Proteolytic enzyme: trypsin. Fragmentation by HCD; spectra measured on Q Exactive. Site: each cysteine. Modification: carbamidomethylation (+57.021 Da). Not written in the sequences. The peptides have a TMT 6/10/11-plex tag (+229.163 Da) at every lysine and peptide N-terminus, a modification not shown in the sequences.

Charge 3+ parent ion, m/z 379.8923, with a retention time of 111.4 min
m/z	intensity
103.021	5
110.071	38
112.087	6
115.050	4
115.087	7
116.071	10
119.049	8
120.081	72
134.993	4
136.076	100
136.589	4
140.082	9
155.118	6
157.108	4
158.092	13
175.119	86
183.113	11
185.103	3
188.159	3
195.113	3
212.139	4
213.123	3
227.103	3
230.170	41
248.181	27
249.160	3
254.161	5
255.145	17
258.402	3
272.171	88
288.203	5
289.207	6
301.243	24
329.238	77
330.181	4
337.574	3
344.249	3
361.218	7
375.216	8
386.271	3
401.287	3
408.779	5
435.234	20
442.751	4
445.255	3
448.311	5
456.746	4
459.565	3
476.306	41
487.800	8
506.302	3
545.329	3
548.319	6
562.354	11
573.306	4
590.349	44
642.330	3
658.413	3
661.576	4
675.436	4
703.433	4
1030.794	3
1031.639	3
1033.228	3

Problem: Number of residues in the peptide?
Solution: Its length is 7 residues.

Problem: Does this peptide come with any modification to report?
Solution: The answer is no.

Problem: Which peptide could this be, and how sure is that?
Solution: VFNLYPR (confidence 0.99)

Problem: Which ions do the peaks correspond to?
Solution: R-NH3 immonium = 112.087, F immonium = 120.081, Y immonium = 136.076, y2(2+) = 136.589, y1-H2O = 157.108, y1-NH3 = 158.092, y1 = 175.119, whole tag = 230.170, y2-H2O = 254.161, y2-NH3 = 255.145, y2 = 272.171, a1 = 301.243, b1 = 329.238, y3 = 435.234, a2 = 448.311, b2 = 476.306, y4 = 548.319, a3 = 562.354, b3 = 590.349, a4 = 675.436, b4 = 703.433

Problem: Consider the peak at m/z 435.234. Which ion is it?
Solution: m/z 435.234, ion y3, the last 3 residues (YPR), charge 1+.

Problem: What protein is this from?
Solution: Dihydropyrimidinase-related protein 2 (Dpysl2, O08553), residues 391 to 397.

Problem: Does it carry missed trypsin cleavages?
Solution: Missed cleavages: none.